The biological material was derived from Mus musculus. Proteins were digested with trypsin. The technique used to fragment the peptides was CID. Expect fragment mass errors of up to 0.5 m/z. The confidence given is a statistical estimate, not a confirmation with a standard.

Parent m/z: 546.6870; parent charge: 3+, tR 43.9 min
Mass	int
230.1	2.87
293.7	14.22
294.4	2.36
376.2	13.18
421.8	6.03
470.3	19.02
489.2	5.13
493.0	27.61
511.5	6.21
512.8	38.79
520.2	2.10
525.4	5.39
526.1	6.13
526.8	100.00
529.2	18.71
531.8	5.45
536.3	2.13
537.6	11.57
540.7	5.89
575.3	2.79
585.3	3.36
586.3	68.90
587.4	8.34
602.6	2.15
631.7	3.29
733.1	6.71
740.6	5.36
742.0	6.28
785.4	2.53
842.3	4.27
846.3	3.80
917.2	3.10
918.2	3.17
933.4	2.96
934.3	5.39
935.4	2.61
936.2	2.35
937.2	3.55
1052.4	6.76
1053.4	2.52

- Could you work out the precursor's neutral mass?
  1637.039 Da, where the mass equals 3 times (m/z − 1.00728).

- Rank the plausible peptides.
  (tmt)-RGTIGAGPIPIK(tmt) (confident)

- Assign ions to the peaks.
  526.8: b9++; 586.3: y3; 470.3: b8++; 293.7: y3++; 376.2: y1; 587.4: y3 M+1; 1052.4: b9; 526.1: b3-H2O; 421.8: b7++; 540.7: precursor-H2O+++; 489.2: y2; 842.3: b7; 631.7: b11++; 575.3: b10++; 785.4: b6; 1053.4: b9 M+1

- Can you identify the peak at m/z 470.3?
  The ion observed at m/z 470.3 is b8++. It represents the first 8 residues (RGTIGAGP), charge 2+.

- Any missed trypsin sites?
  Missed sites: 1, after R1.